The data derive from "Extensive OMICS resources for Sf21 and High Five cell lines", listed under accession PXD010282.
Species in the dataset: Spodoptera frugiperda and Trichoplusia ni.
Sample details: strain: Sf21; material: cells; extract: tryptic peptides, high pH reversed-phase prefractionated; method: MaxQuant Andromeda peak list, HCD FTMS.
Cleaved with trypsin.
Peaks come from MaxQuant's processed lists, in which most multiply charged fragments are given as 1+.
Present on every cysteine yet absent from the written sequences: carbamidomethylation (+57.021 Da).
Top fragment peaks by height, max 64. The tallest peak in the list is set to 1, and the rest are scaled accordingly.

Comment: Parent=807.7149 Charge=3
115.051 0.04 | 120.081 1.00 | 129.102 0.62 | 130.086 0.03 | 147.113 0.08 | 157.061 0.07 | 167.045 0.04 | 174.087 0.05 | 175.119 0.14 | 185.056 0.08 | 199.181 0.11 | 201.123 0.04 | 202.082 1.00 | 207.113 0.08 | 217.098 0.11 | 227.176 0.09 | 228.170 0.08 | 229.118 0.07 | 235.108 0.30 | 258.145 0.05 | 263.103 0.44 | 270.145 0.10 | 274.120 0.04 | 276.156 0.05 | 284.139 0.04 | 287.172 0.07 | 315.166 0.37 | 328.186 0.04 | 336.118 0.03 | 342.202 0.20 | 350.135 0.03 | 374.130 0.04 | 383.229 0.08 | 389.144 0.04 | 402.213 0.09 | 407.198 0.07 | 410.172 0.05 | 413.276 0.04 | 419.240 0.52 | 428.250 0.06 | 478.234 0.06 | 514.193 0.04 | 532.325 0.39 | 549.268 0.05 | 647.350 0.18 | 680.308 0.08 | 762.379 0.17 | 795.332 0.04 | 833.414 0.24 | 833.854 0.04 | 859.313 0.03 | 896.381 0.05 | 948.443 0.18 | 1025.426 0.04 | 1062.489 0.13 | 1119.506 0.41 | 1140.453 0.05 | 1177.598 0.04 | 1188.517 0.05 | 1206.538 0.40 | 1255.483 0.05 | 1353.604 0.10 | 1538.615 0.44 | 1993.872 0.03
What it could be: {"SNIILDVKPWDDETDMAAMEK": "confident"}
Modified residues: none
Elemental formula: C104H165N25O37S2
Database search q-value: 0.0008
Protein: Probable elongation factor 1-delta isoform X1 (LOC118279562, A0A2H1WYK3)
Residues: 181-201
Observed mass: 2420.123 Da
Order not shown by the fragments: S1-N2, L5-V7, P9-W10
Fragment ions: y1-18 129.102; y1-17 130.086; y1 147.113; a2 174.087; b2-17 185.056; b2 202.082; y2-18 258.145; int MAA 274.120; y2 276.156; a3 287.172; b3 315.166; int LDV 328.186; int ILD 342.202; y3 407.198; b4 428.250; y4 478.234; int PWDD 514.193; y5 549.268; y6 680.308; y7 795.332; y14^2+ 833.854; y8 896.381; y9 1025.426; y10 1140.453; y11 1255.483; y13 1538.615; y17 1993.872